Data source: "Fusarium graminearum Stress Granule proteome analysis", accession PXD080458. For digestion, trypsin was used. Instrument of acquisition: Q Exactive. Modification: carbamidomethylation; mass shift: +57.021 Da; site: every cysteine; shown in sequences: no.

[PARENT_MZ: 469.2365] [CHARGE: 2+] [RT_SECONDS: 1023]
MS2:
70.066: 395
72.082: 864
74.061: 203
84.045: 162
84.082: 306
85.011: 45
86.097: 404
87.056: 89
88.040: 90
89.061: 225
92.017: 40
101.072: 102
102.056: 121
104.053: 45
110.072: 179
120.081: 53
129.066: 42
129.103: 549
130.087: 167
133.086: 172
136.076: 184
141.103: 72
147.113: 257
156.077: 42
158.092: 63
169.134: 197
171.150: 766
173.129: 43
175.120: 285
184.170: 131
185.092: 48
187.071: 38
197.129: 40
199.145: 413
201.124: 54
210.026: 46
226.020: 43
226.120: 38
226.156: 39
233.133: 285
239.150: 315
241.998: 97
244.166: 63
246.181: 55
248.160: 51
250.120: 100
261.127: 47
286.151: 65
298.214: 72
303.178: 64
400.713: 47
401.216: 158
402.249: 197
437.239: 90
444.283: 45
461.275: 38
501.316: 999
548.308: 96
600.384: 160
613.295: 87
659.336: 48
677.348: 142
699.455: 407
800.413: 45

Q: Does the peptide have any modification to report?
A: Modified: yes (oxidation on M1).

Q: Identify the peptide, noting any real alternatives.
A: M[+15.9949]IESGSAVK
Reliability: almost certain

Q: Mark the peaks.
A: 72.082 (imm V); 84.045 (imm E-H2O); 84.082 (imm K-NH3); 86.097 (imm L/I); 102.056 (imm E); 104.053 (imm M); 129.103 (y1-H2O); 130.087 (y1-NH3); 147.113 (y1); 197.129 (b2-CH4SO); 233.133 (a2); 246.181 (y2); 261.127 (b2); 437.239 (parent-CH4SO 2+); 461.275 (y5); 548.308 (y6); 659.336 (y7-H2O); 677.348 (y7)

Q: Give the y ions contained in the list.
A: y1, y2, y5, y6 and y7.

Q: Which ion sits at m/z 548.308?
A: That peak, m/z 548.308, is y6: the last 6 residues (SGSAVK), charge 1+.